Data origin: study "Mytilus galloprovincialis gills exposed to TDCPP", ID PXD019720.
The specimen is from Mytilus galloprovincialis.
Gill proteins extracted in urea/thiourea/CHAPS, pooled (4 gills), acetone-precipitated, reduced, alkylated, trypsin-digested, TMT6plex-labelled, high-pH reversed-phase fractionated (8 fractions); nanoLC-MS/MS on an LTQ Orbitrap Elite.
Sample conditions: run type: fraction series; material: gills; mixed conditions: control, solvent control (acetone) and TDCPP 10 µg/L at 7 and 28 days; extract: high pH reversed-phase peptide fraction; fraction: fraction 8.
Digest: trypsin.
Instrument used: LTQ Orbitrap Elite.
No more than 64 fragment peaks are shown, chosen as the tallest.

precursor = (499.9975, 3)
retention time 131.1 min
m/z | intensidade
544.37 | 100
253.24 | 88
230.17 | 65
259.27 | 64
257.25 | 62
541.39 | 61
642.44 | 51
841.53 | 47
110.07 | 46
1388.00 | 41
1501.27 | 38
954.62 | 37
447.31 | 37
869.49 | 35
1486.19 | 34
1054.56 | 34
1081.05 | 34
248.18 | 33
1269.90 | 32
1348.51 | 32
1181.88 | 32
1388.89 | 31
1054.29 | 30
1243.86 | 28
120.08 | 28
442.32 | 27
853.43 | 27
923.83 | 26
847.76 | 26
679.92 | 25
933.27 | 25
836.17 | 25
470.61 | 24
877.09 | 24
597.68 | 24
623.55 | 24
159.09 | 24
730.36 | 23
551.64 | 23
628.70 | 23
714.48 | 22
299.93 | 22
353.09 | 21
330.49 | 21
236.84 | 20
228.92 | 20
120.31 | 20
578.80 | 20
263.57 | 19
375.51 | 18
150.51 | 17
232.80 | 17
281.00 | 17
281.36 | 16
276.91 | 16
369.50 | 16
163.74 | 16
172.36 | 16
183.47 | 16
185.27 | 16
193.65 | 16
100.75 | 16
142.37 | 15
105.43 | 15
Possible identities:
1. [TMT6plex]-VLVTAQLPAK[TMT6plex] (99%)
Mods: a TMT 6/10/11-plex tag on the N-terminus and a TMT 6/10/11-plex tag on K10
Molecular formula: C64[13C]8H126N14[15N]2O17
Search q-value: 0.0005
Source protein: Transglutaminase-like domain-containing protein (MGAL_10B086807, A0A8B6H439)
Position in protein: 434-443
Taxon: Mytilus galloprovincialis
Residues the ladder does not order: V1-L2, A5-Q6, A9-K10
Peak annotations: 230.17 [tag ion], 442.32 [b2], 447.31 [y2], 541.39 [b3], 544.37 [y3], 642.44 [b4], 841.53 [b6], 954.62 [b7]